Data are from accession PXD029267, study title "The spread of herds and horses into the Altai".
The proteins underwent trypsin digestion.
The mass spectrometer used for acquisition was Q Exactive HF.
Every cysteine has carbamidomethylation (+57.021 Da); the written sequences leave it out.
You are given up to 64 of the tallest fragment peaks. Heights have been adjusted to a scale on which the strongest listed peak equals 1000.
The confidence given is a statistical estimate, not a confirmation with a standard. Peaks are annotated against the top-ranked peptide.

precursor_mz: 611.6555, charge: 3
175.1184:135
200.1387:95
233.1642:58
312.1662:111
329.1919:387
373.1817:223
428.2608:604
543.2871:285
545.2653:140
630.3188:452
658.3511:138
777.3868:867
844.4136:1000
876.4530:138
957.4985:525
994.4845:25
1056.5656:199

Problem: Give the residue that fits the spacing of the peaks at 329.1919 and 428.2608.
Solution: For a gap of 99.0689, the match is valine (V), with residue mass 99.0684.

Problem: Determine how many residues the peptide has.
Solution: 17 residues long.

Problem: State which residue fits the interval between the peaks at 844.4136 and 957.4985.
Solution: The gap comes to 113.0849. The residue that fits is leucine or isoleucine (L/I), residue mass 113.0841.

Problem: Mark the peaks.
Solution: 175.1184 y1, 312.1662 y3-NH3, 329.1919 y3, 373.1817 b3, 428.2608 y4, 543.2871 y5, 545.2653 b5, 630.3188 y6, 658.3511 b6, 777.3868 y7, 844.4136 b8, 876.4530 y8, 957.4985 b9, 1056.5656 b10

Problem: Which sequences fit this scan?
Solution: RTN[+0.9840]TALADLVFSDVPGR
Assignment confidence: 95%